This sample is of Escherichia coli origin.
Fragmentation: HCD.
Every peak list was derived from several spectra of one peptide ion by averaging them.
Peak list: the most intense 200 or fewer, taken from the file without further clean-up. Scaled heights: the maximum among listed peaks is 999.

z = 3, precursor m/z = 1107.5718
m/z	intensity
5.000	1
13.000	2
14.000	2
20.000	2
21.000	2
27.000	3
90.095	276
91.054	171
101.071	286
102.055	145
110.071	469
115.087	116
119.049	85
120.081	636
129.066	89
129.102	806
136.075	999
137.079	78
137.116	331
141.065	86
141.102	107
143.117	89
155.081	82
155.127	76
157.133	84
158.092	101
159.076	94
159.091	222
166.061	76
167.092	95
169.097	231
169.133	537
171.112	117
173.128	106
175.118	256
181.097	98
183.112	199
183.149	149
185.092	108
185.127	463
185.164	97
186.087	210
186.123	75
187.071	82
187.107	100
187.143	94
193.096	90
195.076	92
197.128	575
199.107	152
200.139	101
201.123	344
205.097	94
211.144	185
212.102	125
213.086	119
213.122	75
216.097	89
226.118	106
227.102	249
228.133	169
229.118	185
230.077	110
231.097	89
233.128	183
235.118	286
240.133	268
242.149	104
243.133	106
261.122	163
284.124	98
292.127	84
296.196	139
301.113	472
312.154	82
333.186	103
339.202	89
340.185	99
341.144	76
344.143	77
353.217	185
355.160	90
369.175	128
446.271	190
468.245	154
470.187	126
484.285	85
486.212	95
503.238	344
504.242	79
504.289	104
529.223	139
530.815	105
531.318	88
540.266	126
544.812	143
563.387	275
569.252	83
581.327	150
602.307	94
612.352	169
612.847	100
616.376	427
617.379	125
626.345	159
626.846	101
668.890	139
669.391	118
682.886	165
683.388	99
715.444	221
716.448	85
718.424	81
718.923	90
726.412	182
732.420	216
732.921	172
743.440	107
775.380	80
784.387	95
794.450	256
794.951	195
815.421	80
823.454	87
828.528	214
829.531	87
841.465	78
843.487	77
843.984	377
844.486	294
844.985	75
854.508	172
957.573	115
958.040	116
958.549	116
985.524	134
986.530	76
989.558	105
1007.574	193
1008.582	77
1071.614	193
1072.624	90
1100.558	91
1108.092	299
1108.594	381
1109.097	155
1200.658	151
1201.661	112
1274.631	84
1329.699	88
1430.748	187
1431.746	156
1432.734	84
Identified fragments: y1 175.118, y3 333.186, y4 446.271, y6 616.376, y7 715.444, y8 828.528, y9 957.573, y10 1071.614, y11 1200.658, y12 1329.699, y13 1430.748, b2 229.118, b8 985.524, b9 1100.558, y1-NH3 158.092, b3-H2O 339.202, b3-NH3 340.185, b4-H2O 468.245, b4-NH3²⁺ 235.118, b5-H2O 581.327, a1 102.055, a2 201.123, internal AGY 292.127, internal PVV 296.196, internal ENEL 486.212, imm. F 120.081, imm. Y 136.075, imm. Y M+1 137.079, y6 M+1 617.379, y7 M+1 716.448, y8 M+1 829.531, b8 M+1 986.530, y10 M+1 1072.624, y11 M+1 1201.661, y13 M+1 1431.746, y13 M+2 1432.734
Peptide matches: {"EVKELTERN(+0.98)GFAGYPVVTEENELVGIITGR": 0.90}
Modifications: deamidation on N9 | Chemical formula: C146H234N38O50 | Calculated mass: 3319.6936 Da | Matched intensity: 27% | Bond coverage: 14 of 29 | Taxon: Escherichia coli | Stretches of unproven order: E1-V2, K3-R8, G10-V17, G25-I26, T28-G29